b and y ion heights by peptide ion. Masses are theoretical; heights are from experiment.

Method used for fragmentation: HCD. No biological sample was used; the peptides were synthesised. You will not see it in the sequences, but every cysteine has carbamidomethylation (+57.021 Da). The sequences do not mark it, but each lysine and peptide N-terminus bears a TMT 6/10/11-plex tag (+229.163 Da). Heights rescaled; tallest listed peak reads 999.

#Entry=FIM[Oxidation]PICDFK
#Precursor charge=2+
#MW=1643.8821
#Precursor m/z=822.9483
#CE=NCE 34
1) {376.28, 250} [y1]
2) {377.24, 749} [b1]
3) {490.32, 779} [b2]
4) {504.77, 90} [y6 2+]
5) {523.34, 999} [y2]
6) {578.29, 20} [y7 2+]
7) {637.36, 420} [b3]
8) {638.37, 170} [y3]
9) {734.41, 20} [b4]
10) {798.40, 310} [y4]
11) {847.49, 70} [b5]
12) {911.49, 50} [y5]
13) {1007.53, 80} [b6]
14) {1008.54, 819} [y6]
15) {1122.55, 130} [b7]
16) {1155.57, 80} [y7]
17) {1269.62, 20} [b8]

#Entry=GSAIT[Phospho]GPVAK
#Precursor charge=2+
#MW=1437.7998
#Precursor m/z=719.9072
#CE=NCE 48
1) {287.19, 380} [b1]
2) {374.22, 849} [b2]
3) {376.28, 949} [y1]
4) {445.26, 999} [b3]
5) {447.31, 519} [y2]
6) {546.38, 50} [y3]
7) {558.34, 250} [b4]
8) {643.43, 180} [y4]
9) {700.46, 190} [y5]

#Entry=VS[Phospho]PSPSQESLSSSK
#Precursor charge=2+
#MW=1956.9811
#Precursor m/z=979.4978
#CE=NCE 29
1) {329.24, 609} [b1]
2) {376.28, 370} [y1]
3) {463.31, 250} [y2]
4) {496.24, 709} [b2]
5) {550.34, 240} [y3]
6) {637.37, 400} [y4]
7) {639.84, 80} [y10 2+]
8) {680.32, 60} [b4]
9) {731.88, 50} [y12 2+]
10) {750.46, 140} [y5]
11) {815.38, 40} [y13 2+]
12) {837.49, 340} [y6]
13) {966.53, 190} [y7]
14) {992.47, 40} [b7]
15) {1094.59, 100} [y8]
16) {1121.51, 70} [b8]
17) {1181.62, 50} [y9]
18) {1278.67, 609} [y10]
19) {1321.62, 30} [b10]
20) {1365.71, 50} [y11]
21) {1462.76, 999} [y12]
22) {1629.76, 40} [y13]

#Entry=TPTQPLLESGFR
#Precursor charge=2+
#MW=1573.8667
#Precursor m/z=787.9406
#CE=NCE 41
1) {175.12, 759} [y1]
2) {322.19, 80} [y2]
3) {331.22, 999} [b1]
4) {379.21, 130} [y3]
5) {466.24, 669} [y4]
6) {529.32, 210} [b3]
7) {595.28, 100} [y5]
8) {657.38, 549} [b4]
9) {708.37, 110} [y6]
10) {754.43, 30} [b5]
11) {821.45, 60} [y7]
12) {867.51, 80} [b6]
13) {918.50, 360} [y8]
14) {980.60, 30} [b7]
15) {1046.56, 50} [y9]
16) {1147.61, 40} [y10]
17) {1244.66, 160} [y11]

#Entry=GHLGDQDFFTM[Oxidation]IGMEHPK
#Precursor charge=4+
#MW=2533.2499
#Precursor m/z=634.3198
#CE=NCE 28
1) {212.63, 20} [b2 2+]
2) {237.17, 20} [y2 2+]
3) {269.17, 40} [b3 2+]
4) {287.19, 10} [b1]
5) {297.68, 80} [b4 2+]
6) {305.70, 80} [y3 2+]
7) {355.20, 400} [b5 2+]
8) {370.22, 20} [y4 2+]
9) {376.28, 80} [y1]
10) {419.22, 290} [b6 2+]
11) {424.25, 270} [b2]
12) {430.22, 20} [y9 3+]
13) {435.74, 40} [y5 2+]
14) {464.25, 170} [y6 2+]
15) {473.33, 649} [y2]
16) {476.74, 999} [b7 2+]
17) {479.25, 30} [y10 3+]
18) {520.79, 120} [y7 2+]
19) {528.27, 30} [y11 3+]
20) {537.33, 80} [b3]
21) {550.27, 380} [b8 2+]
22) {594.31, 140} [y8 2+]
23) {623.81, 120} [b9 2+]
24) {644.83, 450} [y9 2+]
25) {666.65, 20} [y15 3+]
26) {674.33, 50} [b10 2+]
27) {687.98, 60} [b16 3+]
28) {704.34, 40} [y16 3+]
29) {709.38, 130} [b5]
30) {718.37, 380} [y10 2+]
31) {739.43, 30} [y4]
32) {747.85, 60} [b11 2+]
33) {791.90, 190} [y11 2+]
34) {804.39, 20} [b12 2+]
35) {832.90, 50} [b13 2+]
36) {837.44, 20} [b6]
37) {849.42, 150} [y12 2+]
38) {870.47, 10} [y5]
39) {913.44, 30} [y13 2+]
40) {927.49, 60} [y6]
41) {952.47, 70} [b7]
42) {962.94, 20} [b15 2+]
43) {970.96, 20} [y14 2+]
44) {999.47, 30} [y15 2+]
45) {1099.54, 30} [b8]
46) {1246.61, 20} [b9]

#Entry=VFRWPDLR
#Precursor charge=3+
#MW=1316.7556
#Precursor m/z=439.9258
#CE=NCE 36
1) {175.12, 230} [y1]
2) {250.65, 40} [y4 2+]
3) {288.20, 999} [y2]
4) {316.71, 200} [b3 2+]
5) {329.24, 120} [b1]
6) {403.23, 40} [y3]
7) {409.75, 40} [b4 2+]
8) {458.27, 20} [b5 2+]
9) {476.31, 80} [b2]
10) {495.27, 20} [y7 2+]
11) {500.28, 140} [y4]
12) {515.79, 539} [b6 2+]
13) {572.33, 20} [b7 2+]
14) {632.41, 20} [b3]
15) {686.36, 60} [y5]

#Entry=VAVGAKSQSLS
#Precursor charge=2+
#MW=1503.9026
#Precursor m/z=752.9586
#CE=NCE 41
1) {329.24, 849} [b1]
2) {400.28, 999} [b2]
3) {492.83, 130} [b6 2+]
4) {499.34, 420} [b3]
5) {536.35, 190} [b7 2+]
6) {556.37, 210} [b4]
7) {600.38, 330} [b8 2+]
8) {627.40, 200} [b5]
9) {643.90, 400} [b9 2+]
10) {700.44, 160} [b10 2+]
11) {878.51, 110} [y6]
12) {949.55, 80} [y7]
13) {1006.57, 170} [y8]
14) {1105.64, 140} [y9]

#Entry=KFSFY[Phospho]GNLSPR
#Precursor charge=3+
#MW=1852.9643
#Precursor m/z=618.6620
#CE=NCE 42
1) {175.12, 989} [y1]
2) {272.17, 999} [y2]
3) {294.22, 739} [b1 2+]
4) {359.20, 420} [y3]
5) {367.75, 300} [b2 2+]
6) {411.27, 559} [b3 2+]
7) {472.29, 200} [y4]
8) {484.80, 470} [b4 2+]
9) {586.33, 220} [y5]
10) {587.43, 230} [b1]
11) {606.32, 280} [b5 2+]
12) {634.83, 180} [b6 2+]
13) {643.35, 360} [y6]
14) {691.85, 699} [b7 2+]
15) {748.39, 50} [b8 2+]
16) {821.53, 30} [b3]
17) {840.43, 120} [b10 2+]
18) {886.38, 90} [y7]
19) {1033.45, 70} [y8]
20) {1120.48, 120} [y9]
21) {1267.55, 80} [y10]

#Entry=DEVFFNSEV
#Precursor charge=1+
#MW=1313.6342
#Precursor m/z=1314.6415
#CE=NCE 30
1) {345.20, 260} [b1]
2) {474.24, 549} [b2]
3) {573.31, 889} [b3]
4) {720.38, 999} [b4]
5) {867.45, 699} [b5]
6) {981.49, 539} [b6]
7) {1068.52, 310} [b7]
8) {1197.56, 460} [b8]

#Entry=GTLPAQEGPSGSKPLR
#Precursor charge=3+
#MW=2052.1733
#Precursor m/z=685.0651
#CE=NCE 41
1) {175.12, 210} [y1]
2) {287.19, 90} [b1]
3) {288.20, 10} [y2]
4) {371.76, 10} [y4 2+]
5) {385.26, 170} [y3]
6) {388.24, 490} [b2]
7) {415.28, 20} [y5 2+]
8) {443.79, 20} [y6 2+]
9) {487.30, 10} [y7 2+]
10) {501.32, 999} [b3]
11) {535.83, 110} [y8 2+]
12) {564.34, 280} [y9 2+]
13) {598.38, 50} [b4]
14) {628.86, 40} [y10 2+]
15) {669.41, 320} [b5]
16) {692.89, 40} [y11 2+]
17) {728.41, 40} [y12 2+]
18) {742.51, 20} [y4]
19) {776.94, 220} [y13 2+]
20) {797.47, 140} [b6]
21) {829.55, 20} [y5]
22) {833.48, 20} [y14 2+]
23) {834.97, 30} [b13 2+]
24) {886.57, 60} [y6]
25) {926.51, 110} [b7]
26) {940.04, 40} [b15 2+]
27) {973.60, 80} [y7]
28) {983.54, 70} [b8]
29) {1070.65, 140} [y8]
30) {1127.67, 230} [y9]
31) {1256.72, 120} [y10]
32) {1311.67, 10} [b12]
33) {1384.77, 40} [y11]
34) {1455.81, 40} [y12]
35) {1552.86, 110} [y13]